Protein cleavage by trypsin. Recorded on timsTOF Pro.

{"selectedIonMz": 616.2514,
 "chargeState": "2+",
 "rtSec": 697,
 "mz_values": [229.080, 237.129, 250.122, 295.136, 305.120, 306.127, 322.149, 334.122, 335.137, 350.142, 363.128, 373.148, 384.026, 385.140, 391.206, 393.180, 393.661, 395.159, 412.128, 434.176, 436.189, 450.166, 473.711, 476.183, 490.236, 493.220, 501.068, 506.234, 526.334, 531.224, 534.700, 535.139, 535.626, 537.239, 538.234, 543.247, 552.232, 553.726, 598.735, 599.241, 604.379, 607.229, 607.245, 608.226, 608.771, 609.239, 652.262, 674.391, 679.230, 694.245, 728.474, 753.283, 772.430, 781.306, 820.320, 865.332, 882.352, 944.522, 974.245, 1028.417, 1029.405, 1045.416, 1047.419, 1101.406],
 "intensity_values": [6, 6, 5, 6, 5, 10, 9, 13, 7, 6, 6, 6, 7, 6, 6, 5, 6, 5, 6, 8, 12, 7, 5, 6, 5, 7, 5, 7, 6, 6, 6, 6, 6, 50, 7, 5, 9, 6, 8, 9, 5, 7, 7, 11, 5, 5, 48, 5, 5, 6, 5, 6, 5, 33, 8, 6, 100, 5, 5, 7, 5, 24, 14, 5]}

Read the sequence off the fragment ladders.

In neutral form, the 2+ precursor at m/z 616.2514 has a mass of 1230.488 Da.

From a start of water plus a proton (19.018), the y ions read from the C-terminal end:
y ion 436.189: +417.171 = residues left unassigned
y ion 537.239: +101.050 = T
y ion 652.262: +115.023 = D
y ion 781.306: +129.044 = E
y ion 882.352: +101.046 = T
y ion 1045.416: +163.064 = Y
Subtracting the last y ion from MH+: 186.08 = W

Together the steps give WYTEDT{417.171}, with each open stretch written as its mass.

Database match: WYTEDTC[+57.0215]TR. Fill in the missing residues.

417.171 = C[+57.0215]TR (calculated 417.179)
Whole peptide: calculated 1230.498 Da, measured 1230.488.

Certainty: firm, 99%
Ions assigned:
- y7, 882.352
- y4, 537.239
- y5, 652.262
- y6, 781.306
- y8, 1045.416
- y3, 436.189
- a2, 322.149
- precursor-H2O^2, 607.245
- y7-NH3, 865.332
- internal TC[+57.0215]T, 363.128